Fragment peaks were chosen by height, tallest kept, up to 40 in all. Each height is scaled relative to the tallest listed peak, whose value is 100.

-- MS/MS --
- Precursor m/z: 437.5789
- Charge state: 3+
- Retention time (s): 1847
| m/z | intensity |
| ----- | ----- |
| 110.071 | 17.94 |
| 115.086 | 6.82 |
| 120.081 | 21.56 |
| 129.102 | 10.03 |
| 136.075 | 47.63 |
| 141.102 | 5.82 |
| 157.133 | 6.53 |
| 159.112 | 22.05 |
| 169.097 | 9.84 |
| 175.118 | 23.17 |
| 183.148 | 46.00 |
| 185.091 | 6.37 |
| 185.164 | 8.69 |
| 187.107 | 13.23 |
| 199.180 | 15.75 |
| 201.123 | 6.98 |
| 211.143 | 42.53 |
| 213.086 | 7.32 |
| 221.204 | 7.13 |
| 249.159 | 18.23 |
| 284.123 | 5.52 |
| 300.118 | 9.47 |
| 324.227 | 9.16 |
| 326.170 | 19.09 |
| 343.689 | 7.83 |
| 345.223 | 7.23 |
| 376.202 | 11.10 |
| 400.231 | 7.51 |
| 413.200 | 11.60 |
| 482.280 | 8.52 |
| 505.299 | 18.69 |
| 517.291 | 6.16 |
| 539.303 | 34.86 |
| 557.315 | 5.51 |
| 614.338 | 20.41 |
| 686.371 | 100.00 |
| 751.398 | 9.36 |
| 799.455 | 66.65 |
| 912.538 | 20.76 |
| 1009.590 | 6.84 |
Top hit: VSDPLIFGHAVR (confidence 70%) / VSDPIIFGHAVR (confidence 30%)
Marked peaks, assuming the first: 175.118 (y(1)) | 345.223 (y(3)) | 482.280 (y(4)) | 539.303 (y(5)) | 686.371 (y(6)) | 343.689 (y(6)²⁺) | 799.455 (y(7)) | 400.231 (y(7)²⁺) | 912.538 (y(8)) | 1009.590 (y(9)) | 505.299 (y(9)²⁺) | 187.107 (b(2)) | 169.097 (b(2)-H2O) | 284.123 (b(3)-H2O) | 159.112 (a(2)) | 183.148 (int(PL-CO)) | 185.091 (int(DP-CO)) | 211.143 (int(PL)) | 213.086 (int(DP)) | 300.118 (int(SDP)) | 324.227 (int(PLI)) | 326.170 (int(DPL)) | 413.200 (int(SDPL)) | 110.071 (imm H) | 120.081 (imm F)

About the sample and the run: Sample conditions: organism: Homo sapiens; material: ancient dental calculus; protein fraction: insoluble (GuHCl). The sample was digested using trypsin.